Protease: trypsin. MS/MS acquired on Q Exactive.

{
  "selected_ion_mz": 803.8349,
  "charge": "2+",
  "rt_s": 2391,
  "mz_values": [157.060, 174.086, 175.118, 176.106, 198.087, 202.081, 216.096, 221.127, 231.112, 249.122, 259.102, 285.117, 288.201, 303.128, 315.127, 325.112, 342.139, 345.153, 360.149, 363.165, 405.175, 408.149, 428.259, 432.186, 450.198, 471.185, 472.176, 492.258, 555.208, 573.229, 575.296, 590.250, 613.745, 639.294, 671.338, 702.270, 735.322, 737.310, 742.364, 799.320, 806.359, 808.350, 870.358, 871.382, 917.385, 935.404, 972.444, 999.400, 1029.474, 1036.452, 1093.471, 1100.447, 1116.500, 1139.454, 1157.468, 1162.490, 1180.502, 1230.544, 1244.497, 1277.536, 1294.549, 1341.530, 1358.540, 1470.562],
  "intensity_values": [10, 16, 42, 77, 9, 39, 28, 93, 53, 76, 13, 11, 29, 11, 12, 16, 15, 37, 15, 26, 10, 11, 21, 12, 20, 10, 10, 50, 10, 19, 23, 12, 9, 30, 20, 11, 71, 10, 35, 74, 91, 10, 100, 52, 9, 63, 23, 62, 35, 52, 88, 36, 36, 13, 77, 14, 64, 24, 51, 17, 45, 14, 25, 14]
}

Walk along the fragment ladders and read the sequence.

The precursor ion at m/z 803.8349 carries charge 2+, so its neutral mass is 1605.655 Da.

The y-ion series, read from the C-terminus, with a start of 19.018 (water plus a proton):
y1 175.118: +156.100 = R
y2 288.201: +113.083 = L/I
y4 492.258: +204.057 = a mass that would fit G + M(+15.99)
y5 639.294: +147.036 = M(+15.99)
y6 799.320: +160.026 = C(+57.02)
y7 870.358: +71.038 = A
y8 999.400: +129.042 = E
y9 1100.447: +101.047 = T
y10 1157.468: +57.021 = G
y11 1244.497: +87.029 = S
y12 1358.540: +114.043 = N
From the final y ion to the full peptide (MH+): 248.12 = a mass that would fit F + T

We read the b series from the N-terminus, starting from a proton (1.007):
b2 249.122: +248.115 = a mass that would fit F + T
b3 363.165: +114.043 = N
b4 450.198: +87.033 = S
b? 737.310: +287.112 = a mass that would fit T + W
b? 808.350: +71.040 = A

So far the sequence reads [248.115 Da]NSGTEAC[+57.0215]M[+15.9949][204.057 Da]LR, with masses in place of the unread parts. I and L are not distinguished.

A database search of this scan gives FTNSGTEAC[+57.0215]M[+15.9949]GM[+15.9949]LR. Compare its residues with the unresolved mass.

248.115: FT, 248.116 by calculation
204.057: GM[+15.9949], 204.057 by calculation
The whole peptide comes to 1605.659 Da, against 1605.655 measured.

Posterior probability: 0.99
Explained peaks:
y(1): 175.118
y(2): 288.201
y(4): 492.258
y(5): 639.294
y(6): 799.320
y(7): 870.358
y(8): 999.400
y(9): 1100.447
y(10): 1157.468
y(11): 1244.497
y(12): 1358.540
b(2): 249.122
b(3): 363.165
b(4): 450.198
b(7): 737.310
b(8): 808.350
y(4)-CH4SO: 428.259
y(5)-CH4SO: 575.296
y(6)-CH4SO: 735.322
y(7)-CH4SO: 806.359
y(8)-CH4SO: 935.404
y(9)-CH4SO: 1036.452
y(10)-CH4SO: 1093.471
y(10)-H2O: 1139.454
y(11)-CH4SO: 1180.502
y(11)-H2O(2+): 613.745
y(12)-CH4SO: 1294.549
b(2)-H2O: 231.112
b(3)-H2O: 345.153
b(4)-H2O: 432.186
b(6)-H2O: 590.250
a(2): 221.127
int(NS-CO): 174.086
int(TN-H2O): 198.087
int(NS): 202.081
int(TN): 216.096
int(NSG): 259.102
int(TNS-H2O): 285.117
int(TNS): 303.128
int(TNSG): 360.149